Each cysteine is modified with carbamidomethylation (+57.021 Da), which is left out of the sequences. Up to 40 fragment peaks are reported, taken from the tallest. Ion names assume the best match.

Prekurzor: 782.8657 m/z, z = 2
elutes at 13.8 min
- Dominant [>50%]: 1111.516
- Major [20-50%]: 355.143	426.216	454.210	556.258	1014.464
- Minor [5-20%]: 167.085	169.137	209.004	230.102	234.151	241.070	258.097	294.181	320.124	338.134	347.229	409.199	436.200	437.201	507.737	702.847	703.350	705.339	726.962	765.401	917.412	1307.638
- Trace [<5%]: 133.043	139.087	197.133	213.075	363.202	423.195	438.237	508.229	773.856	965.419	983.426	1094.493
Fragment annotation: 917.412 = y7+ | 1014.464 = y8+ +P | 507.737 = y8++ | 1111.516 = y9+ +P | 556.258 = y9++ | 1307.638 = y11+ +PV | 702.847 = y12++ +P | 355.143 = b3+ +CPP | 454.210 = b4+ +V | 1094.493 = y9-NH3+ | 436.200 = b4-H2O+ | 133.043 = a1+ | 426.216 = a4+ | 773.856 = parent-H2O++ | 294.181 = internal-PPV | 703.350 = y12++ isotope
Possible identities:
- CPPVPPPQQCQEK (confidence 99%)
Mass error: -0.3 ppm | Matched intensity: 64% | Bonds covered: 6 of 12

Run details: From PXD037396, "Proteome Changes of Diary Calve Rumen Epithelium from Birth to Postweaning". The sample derives from Bos taurus. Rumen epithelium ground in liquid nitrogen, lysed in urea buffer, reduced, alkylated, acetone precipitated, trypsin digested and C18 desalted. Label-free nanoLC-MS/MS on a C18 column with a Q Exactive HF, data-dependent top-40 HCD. Experimental condition: strain: Holstein; material: rumen epithelium. Cleaved with trypsin. Measured on Q Exactive HF (HCD).